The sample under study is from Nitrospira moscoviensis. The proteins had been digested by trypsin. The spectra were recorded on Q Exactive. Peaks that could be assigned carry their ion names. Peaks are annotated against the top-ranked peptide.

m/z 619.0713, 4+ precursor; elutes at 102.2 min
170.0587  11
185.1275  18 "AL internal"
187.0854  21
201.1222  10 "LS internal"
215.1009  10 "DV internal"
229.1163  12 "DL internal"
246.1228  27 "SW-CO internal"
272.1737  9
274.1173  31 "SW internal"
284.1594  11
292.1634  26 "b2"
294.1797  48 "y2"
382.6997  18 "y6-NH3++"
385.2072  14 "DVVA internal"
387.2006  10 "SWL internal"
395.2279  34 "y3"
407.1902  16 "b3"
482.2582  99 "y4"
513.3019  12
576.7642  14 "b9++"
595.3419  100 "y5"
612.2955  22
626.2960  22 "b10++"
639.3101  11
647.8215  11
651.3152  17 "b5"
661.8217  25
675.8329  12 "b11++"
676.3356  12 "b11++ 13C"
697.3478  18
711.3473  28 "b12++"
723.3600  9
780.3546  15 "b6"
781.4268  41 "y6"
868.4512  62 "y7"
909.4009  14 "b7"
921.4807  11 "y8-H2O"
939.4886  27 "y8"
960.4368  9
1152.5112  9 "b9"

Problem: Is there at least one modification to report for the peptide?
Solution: No, there is none to report.

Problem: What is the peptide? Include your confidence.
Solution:
* YKDLMEEKDVVALASWLSTFK [99%]

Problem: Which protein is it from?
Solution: Putative Monoheme cytochrome c (NITMOv2_0733, A0A0K2G8I5), residues 235 to 255.

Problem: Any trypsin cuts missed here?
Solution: 2, namely after K2 and K8.

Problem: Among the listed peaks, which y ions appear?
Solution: y2, y3, y4, y5, y6, y7 and y8.

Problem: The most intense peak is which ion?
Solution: m/z 595.3419 is labelled y5, which refers to the last 5 residues (LSTFK), charge 1+.